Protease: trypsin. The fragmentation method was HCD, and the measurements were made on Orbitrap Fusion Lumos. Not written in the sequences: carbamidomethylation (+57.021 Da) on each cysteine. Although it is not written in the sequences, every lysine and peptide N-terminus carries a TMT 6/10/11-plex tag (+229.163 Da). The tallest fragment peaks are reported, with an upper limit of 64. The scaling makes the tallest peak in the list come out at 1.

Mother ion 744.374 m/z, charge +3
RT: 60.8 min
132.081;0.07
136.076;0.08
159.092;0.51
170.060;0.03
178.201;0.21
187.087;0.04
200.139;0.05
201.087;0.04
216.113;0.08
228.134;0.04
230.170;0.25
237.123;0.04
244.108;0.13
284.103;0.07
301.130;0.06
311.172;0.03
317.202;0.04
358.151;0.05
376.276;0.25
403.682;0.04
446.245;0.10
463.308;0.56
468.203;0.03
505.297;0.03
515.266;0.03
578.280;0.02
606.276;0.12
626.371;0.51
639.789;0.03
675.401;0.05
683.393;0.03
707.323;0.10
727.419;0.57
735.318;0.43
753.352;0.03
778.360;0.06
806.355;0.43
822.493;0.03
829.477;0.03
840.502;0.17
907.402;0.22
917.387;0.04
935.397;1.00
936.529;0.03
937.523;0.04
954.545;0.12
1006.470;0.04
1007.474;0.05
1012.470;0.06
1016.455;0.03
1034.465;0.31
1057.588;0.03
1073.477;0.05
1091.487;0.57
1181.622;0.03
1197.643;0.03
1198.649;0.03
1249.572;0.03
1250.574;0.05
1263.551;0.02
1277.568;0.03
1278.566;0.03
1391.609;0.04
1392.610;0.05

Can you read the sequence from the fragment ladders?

Precursor (3+) at m/z 744.374: neutral mass 2230.100 Da.

y ions in order from the C-terminus, measured from water plus a proton (19.018):
y1 376.276: +357.258 = K(+229.16)
y2 463.308: +87.032 = S
y3 626.371: +163.063 = Y
y4 727.419: +101.048 = T
y5 840.502: +113.083 = L/I
y6 954.545: +114.043 = N
y8 1197.643: +243.098 = a gap that could be D + Q, or E + N, or G + W
Remainder from the last y ion to MH+: 1033.46 = a gap, not read here

b ladder as read from the N-terminus, with a proton (1.007) as the base:
b1 317.202: +316.195 = S with the terminal +229.16
b2 446.245: +129.043 = E
b3 606.276: +160.031 = C(+57.02)
b4 735.318: +129.042 = E
b5 806.355: +71.037 = A
b6 935.397: +129.042 = E
b7 1034.465: +99.068 = V
b8 1091.487: +57.022 = G
b9 1277.568: +186.081 = W
b10 1391.609: +114.041 = N

SECEAEVGWNLTYSK matches; calculated mass 2230.098 Da. These steps cannot tell L from I.

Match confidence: 0.99
What each peak is:
- y(1), 376.276
- y(2), 463.308
- y(3), 626.371
- y(4), 727.419
- y(5), 840.502
- y(6), 954.545
- y(8), 1197.643
- b(1), 317.202
- b(2), 446.245
- b(3), 606.276
- b(4), 735.318
- b(5), 806.355
- b(6), 935.397
- b(7), 1034.465
- b(8), 1091.487
- b(9), 1277.568
- b(10), 1391.609
- y(5)-H2O, 822.493
- y(6)-H2O, 936.529
- y(6)-NH3, 937.523
- b(6)-H2O, 917.387
- b(7)-H2O, 1016.455
- b(8)-H2O, 1073.477
- a(3), 578.280
- a(4), 707.323
- a(5), 778.360
- a(6), 907.402
- a(7), 1006.470
- a(9), 1249.572
- int NL-CO, 200.139
- int EA, 201.087
- int GW-CO, 216.113
- int NL, 228.134
- int GW, 244.108
- int WN, 301.130
- int GWN, 358.151
- immonium Y, 136.076
- immonium W, 159.092
- cleaved tag, 230.170
- a(7) 13C, 1007.474
- y(8) 13C, 1198.649
- a(9) 13C, 1250.574
- b(9) 13C, 1278.566
- b(10) 13C, 1392.610